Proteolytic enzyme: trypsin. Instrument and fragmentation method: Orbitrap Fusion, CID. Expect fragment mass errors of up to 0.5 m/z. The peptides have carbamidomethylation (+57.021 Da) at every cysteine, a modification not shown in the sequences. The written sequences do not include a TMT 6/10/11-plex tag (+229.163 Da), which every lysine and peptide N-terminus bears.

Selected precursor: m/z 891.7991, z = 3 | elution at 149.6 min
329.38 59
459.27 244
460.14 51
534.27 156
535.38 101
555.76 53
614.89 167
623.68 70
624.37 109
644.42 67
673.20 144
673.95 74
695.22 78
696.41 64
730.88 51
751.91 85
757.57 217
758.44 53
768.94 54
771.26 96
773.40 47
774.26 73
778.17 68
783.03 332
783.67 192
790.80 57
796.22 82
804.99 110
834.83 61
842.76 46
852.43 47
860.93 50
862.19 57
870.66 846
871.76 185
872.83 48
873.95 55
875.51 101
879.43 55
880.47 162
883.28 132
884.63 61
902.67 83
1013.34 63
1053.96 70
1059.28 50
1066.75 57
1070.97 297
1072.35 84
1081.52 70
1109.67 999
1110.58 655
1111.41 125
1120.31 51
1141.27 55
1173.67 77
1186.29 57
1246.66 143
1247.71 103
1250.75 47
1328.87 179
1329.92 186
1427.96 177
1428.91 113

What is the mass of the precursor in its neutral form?
2672.375 Da, obtained as 3 × (m/z − 1.00728).

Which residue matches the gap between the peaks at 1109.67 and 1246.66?
The distance between the peaks is 136.99, which fits the residue mass of histidine (H), 137.06.

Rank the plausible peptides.
1. VVESLIPVFDVHPEYADVMER (99%)

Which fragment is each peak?
329.38 -> b1, 534.27 -> y4, 614.89 -> y10-H2O++, 644.42 -> b4, 673.20 -> y11++, 730.88 -> y12++, 757.57 -> b5, 758.44 -> b5 M+1, 783.03 -> b12++, 870.66 -> b6, 871.76 -> b6 M+1, 902.67 -> y15++, 1013.34 -> b16++, 1059.28 -> y18++, 1066.75 -> b8, 1070.97 -> b17++, 1109.67 -> y9, 1110.58 -> y9 M+1, 1120.31 -> b18++, 1246.66 -> y10, 1247.71 -> y10 M+1, 1328.87 -> b10, 1329.92 -> b10 M+1, 1427.96 -> b11, 1428.91 -> b11 M+1

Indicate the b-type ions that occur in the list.
b1, b4, b5, b6, b8, b10, b11, b12, b16, b17 and b18.